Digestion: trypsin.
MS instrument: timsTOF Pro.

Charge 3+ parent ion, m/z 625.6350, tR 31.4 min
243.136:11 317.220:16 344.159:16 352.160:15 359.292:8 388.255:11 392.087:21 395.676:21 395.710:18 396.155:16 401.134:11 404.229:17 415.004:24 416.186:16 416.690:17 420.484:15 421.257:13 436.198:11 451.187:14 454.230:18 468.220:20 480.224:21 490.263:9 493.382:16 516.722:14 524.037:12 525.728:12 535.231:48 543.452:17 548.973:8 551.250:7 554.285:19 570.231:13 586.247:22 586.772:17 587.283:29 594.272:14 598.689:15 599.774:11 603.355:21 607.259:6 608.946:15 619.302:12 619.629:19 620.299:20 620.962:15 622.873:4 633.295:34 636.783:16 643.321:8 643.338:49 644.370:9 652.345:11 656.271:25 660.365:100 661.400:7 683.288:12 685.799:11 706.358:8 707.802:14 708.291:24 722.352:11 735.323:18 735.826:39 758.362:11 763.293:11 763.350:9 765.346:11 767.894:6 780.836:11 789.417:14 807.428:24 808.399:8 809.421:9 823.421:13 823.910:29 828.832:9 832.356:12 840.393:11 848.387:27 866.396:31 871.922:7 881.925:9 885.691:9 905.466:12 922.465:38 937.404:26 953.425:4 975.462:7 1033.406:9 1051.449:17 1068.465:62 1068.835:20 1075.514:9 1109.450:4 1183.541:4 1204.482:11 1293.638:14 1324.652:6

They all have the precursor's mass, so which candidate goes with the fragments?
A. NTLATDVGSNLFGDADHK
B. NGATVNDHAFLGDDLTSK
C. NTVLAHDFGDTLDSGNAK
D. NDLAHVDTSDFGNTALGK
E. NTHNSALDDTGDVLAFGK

Answer: D, NDLAHVDTSDFGNTALGK.

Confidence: 99%
Peak labels:
317.220 → y3
344.159 → internal-GNTA
352.160 → internal-HVD
388.255 → y4
395.710 → y8-NH3++
404.229 → y8++
421.257 → internal-LAHV
468.220 → b9-H2O++
525.728 → b10-H2O++
551.250 → b5
603.355 → y6
619.629 → precursor-H2O+++
633.295 → b6-NH3
636.783 → b12++
643.338 → y7-NH3
660.365 → y7
722.352 → y14-H2O++
735.323 → b14-H2O++
758.362 → y15-NH3++
765.346 → b7
789.417 → y8-H2O
807.428 → y8
823.421 → y16++
848.387 → b8-H2O
866.396 → b8
871.922 → y17-H2O++
922.465 → y9
953.425 → b9
1051.449 → b10-NH3
1068.465 → b10
1324.652 → y13